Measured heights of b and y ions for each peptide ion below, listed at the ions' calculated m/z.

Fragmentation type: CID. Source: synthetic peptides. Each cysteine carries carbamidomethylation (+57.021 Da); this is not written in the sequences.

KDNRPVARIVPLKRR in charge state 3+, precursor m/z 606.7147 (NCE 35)
166.114/0.001 y2^2
175.119/0.037 y1
230.161/0.001 y3^2
244.129/0.011 b2
306.167/0.001 b5^2
331.220/0.004 y2
335.230/0.004 y5^2
358.172/0.004 b3
384.764/0.004 y6^2
391.219/0.006 b7^2
441.306/0.010 y7^2
459.315/0.009 y3
469.270/0.026 b8^2
514.273/0.067 b4
519.356/0.015 y8^2
525.812/1.000 b9^2
554.875/0.260 y9^2
572.399/0.021 y4
575.346/0.127 b10^2
611.326/0.005 b5
623.873/0.004 b11^2
652.935/0.052 y11^2
669.452/0.017 y5
680.415/0.063 b12^2
710.394/0.011 b6
730.986/0.005 y12^2
744.462/0.059 b13^2
768.520/0.010 y6
781.432/0.008 b7
822.513/0.379 b14^2
845.521/0.006 y14^2
881.604/0.033 y7
937.533/0.003 b8
1037.705/0.014 y8
1050.617/0.001 b9
1108.743/0.001 y9
1149.685/0.001 b10
1359.822/0.001 b12
1487.917/0.004 b13

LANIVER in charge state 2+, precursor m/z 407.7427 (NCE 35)
175.119/0.083 y1
185.128/0.262 b2
299.171/0.200 b3
304.162/0.096 y2
315.682/0.096 y5^2
351.201/0.020 y6^2
403.230/0.398 y3
412.255/0.025 b4
511.324/0.057 b5
516.314/0.172 y4
630.357/1.000 y5
640.366/0.029 b6
701.394/0.099 y6

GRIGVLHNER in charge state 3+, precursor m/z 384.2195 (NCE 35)
164.111/0.001 b3^2
175.119/0.237 y1
209.606/0.012 y3^2
214.130/0.029 b2
242.156/0.019 b5^2
278.135/0.587 y4^2
298.698/0.013 b6^2
304.162/0.084 y2
327.214/0.035 b3
334.677/0.100 y5^2
367.227/0.306 b7^2
384.212/0.004 y6^2
384.235/0.004 b4
412.722/0.059 y7^2
418.204/1.000 y3
424.248/0.105 b8^2
469.264/0.092 y8^2
483.304/0.436 b5
488.770/0.220 b9^2
547.315/0.013 y9^2
555.263/0.424 y4
596.388/0.516 b6
668.347/0.025 y5
733.447/0.013 b7
767.416/0.001 y6
824.437/0.002 y7
937.521/0.001 y8

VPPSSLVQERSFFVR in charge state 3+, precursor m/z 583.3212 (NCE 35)
175.119/0.001 y1
197.128/0.030 b2
211.132/0.001 y3^2
274.187/0.001 y2
284.666/0.001 y4^2
294.181/0.001 b3
328.182/0.001 y5^2
381.213/0.002 b4
406.232/0.002 y6^2
421.256/0.001 y3
468.245/0.001 b5
470.754/0.001 y7^2
534.783/0.002 y8^2
547.304/0.002 b10^2
568.324/0.002 y4
584.317/0.001 y9^2
640.859/0.006 y10^2
655.356/0.001 y5
664.354/0.001 b12^2
680.398/0.002 b7
684.375/0.010 y11^2
727.891/0.011 y12^2
776.418/1.000 y13^2
787.422/0.002 b14^2
808.456/0.001 b8
811.457/0.003 y6
824.944/0.029 y14^2
937.499/0.001 b9
940.500/0.001 y7

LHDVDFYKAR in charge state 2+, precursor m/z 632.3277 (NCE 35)
246.156/0.019 y2
251.150/0.381 b2
364.174/0.003 b6^2
366.177/0.202 b3
374.251/0.039 y3
400.208/0.021 y6^2
449.743/0.008 y7^2
465.246/0.084 b4
507.256/0.074 y8^2
509.753/0.014 b8^2
537.314/0.079 y4
545.272/0.034 b9^2
575.786/0.839 y9^2
580.273/0.196 b5
684.383/0.283 y5
727.341/0.042 b6
799.410/0.289 y6
890.404/0.049 b7
898.478/0.326 y7
1013.505/1.000 y8
1018.499/0.033 b8
1089.536/0.031 b9
1150.564/0.004 y9

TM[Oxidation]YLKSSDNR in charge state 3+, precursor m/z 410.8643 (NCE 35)
145.085/0.001 y2^2
175.119/0.013 y1
202.598/0.004 y3^2
246.114/0.004 y4^2
249.090/0.126 b2
289.162/0.264 y2
327.170/0.023 b5^2
353.678/0.093 y6^2
370.686/0.025 b6^2
410.220/0.001 y7^2
412.154/0.001 b3
414.202/0.001 b7^2
471.715/0.134 b8^2
491.751/1.000 y8^2
525.238/0.056 b4
528.737/0.007 b9^2
565.269/0.142 y9^2
578.253/0.131 y5
653.333/0.017 b5
706.348/0.022 y6
740.365/0.002 b6
819.432/0.002 y7
827.397/0.001 b7

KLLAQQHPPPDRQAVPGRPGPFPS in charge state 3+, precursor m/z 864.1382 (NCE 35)
277.687/0.001 b5^2
350.171/0.001 y3
355.270/0.004 b3
379.203/0.002 y7^2
410.245/0.002 b7^2
426.307/0.008 b4
447.224/0.003 y4
456.240/0.007 y9^2
504.245/0.001 y5
507.298/0.002 b9^2
541.293/0.004 y11^2
554.366/0.016 b5
601.298/0.018 y6
605.322/0.002 y12^2
682.425/0.028 b6
683.373/0.222 y13^2
691.389/0.036 b12^2
740.886/0.010 y14^2
755.418/0.021 b13^2
757.399/0.006 y7
789.413/0.033 y15^2
790.936/0.032 b14^2
814.421/0.013 y8
819.484/0.267 b7
837.939/0.136 y16^2
840.471/0.053 b15^2
886.466/1.000 y17^2
888.997/0.019 b16^2
911.473/0.097 y9
916.536/0.023 b8
917.508/0.016 b17^2
954.995/0.212 y18^2
995.558/0.019 b18^2
1010.542/0.060 y10
1013.589/0.002 b9
1019.024/0.068 y19^2
1072.595/0.002 b20^2
1081.579/0.016 y11
1083.054/0.045 y20^2
1110.642/0.014 b10
1118.572/0.101 y21^2
1175.114/0.079 y22^2
1194.656/0.005 b22^2
1209.637/0.020 y12
1225.669/0.052 b11
1231.656/0.017 y23^2
1365.739/0.012 y13
1381.770/0.001 b12
1509.828/0.001 b13
1580.866/0.001 b14
1679.934/0.001 b15
1771.924/0.001 y17

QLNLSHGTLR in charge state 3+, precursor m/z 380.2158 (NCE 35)
175.119/0.023 y1
195.129/0.001 y3^2
223.640/0.008 y4^2
242.150/0.055 b2
288.203/0.017 y2
292.169/0.186 y5^2
335.685/1.000 y6^2
347.188/0.026 b6^2
356.193/0.021 b3
375.698/0.045 b7^2
389.251/0.007 y3
392.227/0.399 y7^2
426.222/0.008 b8^2
446.272/0.114 y4
449.249/0.537 y8^2
469.277/0.006 b4
505.791/0.064 y9^2
556.309/0.003 b5
583.331/0.023 y5
670.363/0.017 y6

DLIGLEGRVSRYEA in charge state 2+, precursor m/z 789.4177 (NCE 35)
229.118/0.006 b2
342.202/0.009 b3
382.161/0.009 y3
399.224/0.023 b4
469.246/0.127 y8^2
477.274/0.002 b9^2
512.308/0.013 b5
533.767/0.008 y9^2
538.262/0.014 y4
590.309/0.017 y10^2
598.841/0.099 b11^2
618.820/0.023 y11^2
625.294/0.039 y5
641.350/0.010 b6
675.362/0.037 y12^2
680.373/0.029 b12^2
698.372/0.008 b7
724.362/0.057 y6
731.904/1.000 y13^2
744.894/0.161 b13^2
854.473/0.026 b8
880.464/0.002 y7
937.485/0.028 y8
953.541/0.015 b9
1040.573/0.016 b10
1066.528/0.012 y9
1179.612/0.025 y10
1196.675/0.002 b11
1236.633/0.005 y11
1349.717/0.001 y12
1359.738/0.001 b12

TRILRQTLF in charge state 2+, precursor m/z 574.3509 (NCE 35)
166.086/0.076 y1
242.666/0.012 b4^2
258.156/0.180 b2
279.170/0.130 y2
320.716/0.198 b5^2
332.692/0.002 y5^2
371.240/0.130 b3
380.218/0.040 y3
384.746/0.189 b6^2
435.269/0.294 b7^2
484.324/0.213 b4
491.811/1.000 b8^2
508.277/0.065 y4
523.827/0.310 y8^2
640.425/0.227 b5
664.378/0.145 y5
768.484/0.025 b6
777.462/0.234 y6
869.532/0.035 b7
890.546/0.790 y7
982.616/0.073 b8

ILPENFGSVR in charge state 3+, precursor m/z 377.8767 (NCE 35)
175.119/0.021 y1
181.113/0.004 y3^2
209.624/0.005 y4^2
227.175/0.338 b2
274.187/0.046 y2
283.158/0.019 y5^2
324.228/0.014 b3
340.180/0.021 y6^2
361.219/0.034 y3
404.701/0.004 y7^2
418.241/0.146 y4
453.227/1.000 y8^2
453.271/1.000 b4
509.769/0.014 y9^2
565.309/0.016 y5
567.314/0.131 b5
679.352/0.001 y6
714.382/0.005 b6
771.404/0.001 b7
858.436/0.001 b8

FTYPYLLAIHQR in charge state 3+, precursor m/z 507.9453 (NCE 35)
175.119/0.001 y1
249.123/0.093 b2
277.164/0.002 y4^2
303.178/0.010 y2
312.682/0.005 y5^2
369.224/0.007 y6^2
412.187/0.009 b3
425.767/0.106 y7^2
440.236/0.019 y3
553.320/0.010 y4
555.825/0.284 y9^2
610.329/0.004 b10^2
624.358/0.012 y5
637.356/1.000 y10^2
672.303/0.003 b5
687.880/0.086 y11^2
737.442/0.007 y6
785.387/0.005 b6
850.526/0.002 y7
898.471/0.002 b7
969.508/0.002 b8
1013.589/0.001 y8
1082.592/0.001 b9
1110.642/0.001 y9

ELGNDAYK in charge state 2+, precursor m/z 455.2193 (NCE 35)
147.113/0.328 y1
243.134/0.170 b2
300.155/0.039 b3
310.176/1.000 y2
334.156/0.332 y6^2
381.213/0.555 y3
414.198/0.088 b4
496.240/0.623 y4
529.225/0.060 b5
600.262/0.030 b6
610.283/0.104 y5
667.305/0.807 y6
763.326/0.040 b7
780.389/0.011 y7